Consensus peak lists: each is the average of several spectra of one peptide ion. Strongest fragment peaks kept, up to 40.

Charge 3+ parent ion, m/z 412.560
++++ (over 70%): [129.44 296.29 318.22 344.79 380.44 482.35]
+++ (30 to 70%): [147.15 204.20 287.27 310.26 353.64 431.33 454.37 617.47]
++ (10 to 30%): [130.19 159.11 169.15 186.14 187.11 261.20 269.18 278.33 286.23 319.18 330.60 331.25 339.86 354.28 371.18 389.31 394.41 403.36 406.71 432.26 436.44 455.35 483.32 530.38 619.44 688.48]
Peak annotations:
m/z 318.22: b(3)
m/z 310.26: y(6)²⁺
m/z 431.33: y(4) or b(4)
m/z 353.64: y(7)²⁺
m/z 617.47: b(6)
m/z 147.15: y(1)
m/z 394.41: b(8)-H2O²⁺ or y(8)-H2O²⁺
m/z 130.19: y(1)-NH3
m/z 261.20: b(2)
m/z 530.38: b(5)
m/z 406.71: prec-H2O³⁺
m/z 619.44: y(6)
m/z 403.36: y(8)²⁺ or b(8)²⁺
Proposed peptide: M[Oxidation]LGLVSSTNAVK 0.99
Monoisotopic mass: 1234.6591 Da; Cleavages seen: 5 of 11

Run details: The analysed material came from Zea mays. The spectra were recorded with HCD fragmentation. Fragment m/z values are accurate only to about 0.5.